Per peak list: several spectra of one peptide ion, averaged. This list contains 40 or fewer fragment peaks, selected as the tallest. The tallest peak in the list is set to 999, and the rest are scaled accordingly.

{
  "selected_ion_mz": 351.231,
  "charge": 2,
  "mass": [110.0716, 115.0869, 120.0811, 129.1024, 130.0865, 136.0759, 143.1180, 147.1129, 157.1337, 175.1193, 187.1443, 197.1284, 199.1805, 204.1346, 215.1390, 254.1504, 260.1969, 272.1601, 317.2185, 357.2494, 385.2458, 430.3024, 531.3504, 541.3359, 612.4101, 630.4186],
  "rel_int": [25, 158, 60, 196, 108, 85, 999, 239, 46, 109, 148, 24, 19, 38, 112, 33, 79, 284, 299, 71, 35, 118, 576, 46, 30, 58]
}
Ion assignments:
129.1024 y1-18
130.0865 y1-17
143.1180 a2
147.1129 y1
187.1443 int TL-28
197.1284 int TL-18
215.1390 int TL
254.1504 b3-18
260.1969 y2
272.1601 b3
317.2185 y3
357.2494 a4
385.2458 b4
430.3024 y4
531.3504 y5
612.4101 y6-18
630.4186 y6
Match: AVTLGLK (prob. 0.99)
PTMs: none
Backbone bonds with an ion: 6 of 6
Species: Escherichia coli
Residues whose order the peaks leave open: none

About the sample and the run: Sample: Escherichia coli. Fragmentation method: HCD.